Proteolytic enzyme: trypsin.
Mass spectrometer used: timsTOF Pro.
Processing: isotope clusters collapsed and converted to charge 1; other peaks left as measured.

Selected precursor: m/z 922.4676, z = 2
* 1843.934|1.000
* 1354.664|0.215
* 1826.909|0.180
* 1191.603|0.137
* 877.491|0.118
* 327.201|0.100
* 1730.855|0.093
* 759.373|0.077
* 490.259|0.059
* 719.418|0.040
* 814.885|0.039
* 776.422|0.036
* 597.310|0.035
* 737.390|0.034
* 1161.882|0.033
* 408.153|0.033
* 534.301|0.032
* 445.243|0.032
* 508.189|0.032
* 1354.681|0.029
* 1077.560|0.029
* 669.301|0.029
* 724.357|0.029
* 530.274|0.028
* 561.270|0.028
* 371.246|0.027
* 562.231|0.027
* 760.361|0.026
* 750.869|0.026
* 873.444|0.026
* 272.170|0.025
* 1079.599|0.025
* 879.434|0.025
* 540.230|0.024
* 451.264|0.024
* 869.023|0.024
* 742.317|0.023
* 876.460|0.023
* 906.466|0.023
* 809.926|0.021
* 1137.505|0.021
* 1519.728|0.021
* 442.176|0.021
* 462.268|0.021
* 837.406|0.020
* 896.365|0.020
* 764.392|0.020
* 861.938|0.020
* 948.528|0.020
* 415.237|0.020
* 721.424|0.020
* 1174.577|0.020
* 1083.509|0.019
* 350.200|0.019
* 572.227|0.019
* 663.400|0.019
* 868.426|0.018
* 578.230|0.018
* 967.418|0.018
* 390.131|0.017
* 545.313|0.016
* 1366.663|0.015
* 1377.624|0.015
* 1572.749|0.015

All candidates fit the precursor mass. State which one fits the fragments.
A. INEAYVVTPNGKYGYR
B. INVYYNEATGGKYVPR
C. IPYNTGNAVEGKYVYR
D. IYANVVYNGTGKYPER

Option B. b and y ions matched: 1 for A, 14 for B, 2 for C and 1 for D.

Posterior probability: 99%
Annotated peaks: y2 272.170, y3 371.246, y4 534.301, y6 719.418, y8 877.491, y9 948.528, y10 1077.560, y11 1191.603, y12 1354.681, y13++ 759.373, y15 1730.855, b3 327.201, b4 490.259, b14 1572.749, y10-H2O++ 530.274, y11-NH3 1174.577, y13-NH3++ 750.869, a4 462.268, prec 1843.934